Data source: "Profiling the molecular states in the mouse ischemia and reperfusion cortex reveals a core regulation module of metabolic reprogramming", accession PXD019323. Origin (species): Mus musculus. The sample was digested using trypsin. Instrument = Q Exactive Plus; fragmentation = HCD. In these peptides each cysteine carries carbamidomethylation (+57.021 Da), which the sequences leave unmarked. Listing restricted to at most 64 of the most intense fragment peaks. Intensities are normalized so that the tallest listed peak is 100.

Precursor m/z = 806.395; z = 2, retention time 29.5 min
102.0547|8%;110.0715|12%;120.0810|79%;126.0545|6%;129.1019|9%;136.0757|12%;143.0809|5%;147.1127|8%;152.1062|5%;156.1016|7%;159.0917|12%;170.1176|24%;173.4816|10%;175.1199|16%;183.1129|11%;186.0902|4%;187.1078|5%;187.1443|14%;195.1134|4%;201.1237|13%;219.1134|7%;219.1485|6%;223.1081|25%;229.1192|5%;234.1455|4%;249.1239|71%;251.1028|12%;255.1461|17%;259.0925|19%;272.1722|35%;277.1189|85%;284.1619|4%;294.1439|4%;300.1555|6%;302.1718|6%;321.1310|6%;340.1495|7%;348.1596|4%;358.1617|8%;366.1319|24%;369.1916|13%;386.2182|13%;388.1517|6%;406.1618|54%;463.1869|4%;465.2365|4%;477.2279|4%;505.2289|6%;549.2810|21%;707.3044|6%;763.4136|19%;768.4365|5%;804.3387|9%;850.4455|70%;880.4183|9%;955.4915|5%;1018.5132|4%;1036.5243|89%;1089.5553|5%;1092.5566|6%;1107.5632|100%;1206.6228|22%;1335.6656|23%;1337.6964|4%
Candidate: FEEVAWSK[hydroxyisobutyryl]YNPR
Confidence: 90%
Elemental formula: C75H106N18O22 | Intensity explained: 76% | Precursor neutral mass: 1610.775 Da | Residues whose order the peaks leave open: F1-E2
Matched peaks:
immonium E 102.0547
immonium F 120.0810
immonium Y 136.0757
immonium W 159.0917
y1 175.1199
internal-EV-CO 201.1237
internal-EV 229.1192
a2 249.1239
y2-NH3 255.1461
internal-EE 259.0925
y2 272.1722
b2 277.1189
internal-SK[hydroxyisobutyryl]-H2O 284.1619
internal-EVA 300.1555
internal-SK[hydroxyisobutyryl] 302.1718
internal-EEV-H2O 340.1495
internal-EEV 358.1617
y3-NH3 369.1916
y3 386.2182
b3-H2O 388.1517
b3 406.1618
internal-SK[hydroxyisobutyryl]Y 465.2365
b4 505.2289
y4 549.2810
y5 763.4136
y6 850.4455
y7-H2O 1018.5132
y7 1036.5243
y8-H2O 1089.5553
y8 1107.5632
y9 1206.6228
y10 1335.6656